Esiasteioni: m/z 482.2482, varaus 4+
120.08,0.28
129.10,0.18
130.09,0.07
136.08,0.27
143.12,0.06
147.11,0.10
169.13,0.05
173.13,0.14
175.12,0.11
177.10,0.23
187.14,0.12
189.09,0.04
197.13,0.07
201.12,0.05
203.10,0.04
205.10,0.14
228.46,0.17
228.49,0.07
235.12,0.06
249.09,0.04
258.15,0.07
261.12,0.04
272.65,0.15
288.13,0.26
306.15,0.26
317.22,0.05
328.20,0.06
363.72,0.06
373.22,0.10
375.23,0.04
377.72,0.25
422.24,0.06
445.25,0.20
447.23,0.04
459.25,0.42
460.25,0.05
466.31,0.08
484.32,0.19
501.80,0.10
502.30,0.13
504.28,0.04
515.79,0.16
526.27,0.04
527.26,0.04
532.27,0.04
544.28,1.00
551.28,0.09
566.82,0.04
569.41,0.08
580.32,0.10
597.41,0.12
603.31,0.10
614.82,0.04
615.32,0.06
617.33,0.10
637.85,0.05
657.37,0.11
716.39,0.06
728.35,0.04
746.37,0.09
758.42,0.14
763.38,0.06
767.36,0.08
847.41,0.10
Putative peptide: RREQLAYLESEEFQK (99%)
Modifications: none
Chemical formula: C84H132N24O28
Theoretical neutral mass: 1924.9643 Da
Precursor error: -0.3 ppm
Share of listed intensity explained: 29%
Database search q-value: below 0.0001
Species: Homo sapiens
Observed mass: 1924.964 Da
Ions assigned: 459.25 b7(2+), 120.08 immonium F, 136.08 immonium Y, 377.72 b6(2+), 129.10 y1-18, 515.79 b8(2+), 580.32 b9(2+), 147.11 y1, 551.28 y4, 767.36 y6, 258.15 y2-17, 130.09 y1-17, 422.24 y3, 615.32 b10-17(2+), 614.82 b10-18(2+)

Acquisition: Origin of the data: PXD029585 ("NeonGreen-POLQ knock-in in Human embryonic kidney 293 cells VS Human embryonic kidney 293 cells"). Sample organism: Homo sapiens. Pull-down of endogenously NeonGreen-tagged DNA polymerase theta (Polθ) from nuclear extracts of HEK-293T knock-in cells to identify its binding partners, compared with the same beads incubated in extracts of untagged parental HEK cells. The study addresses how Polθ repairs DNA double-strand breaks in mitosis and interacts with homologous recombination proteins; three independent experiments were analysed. Conditions of this sample: strain: HEK-293T; material: nuclear extract; extract: mNeonGreen-Trap immunoprecipitation. Protease: trypsin. Fragment spectra were generated by HCD and measured on Orbitrap Exploris 480.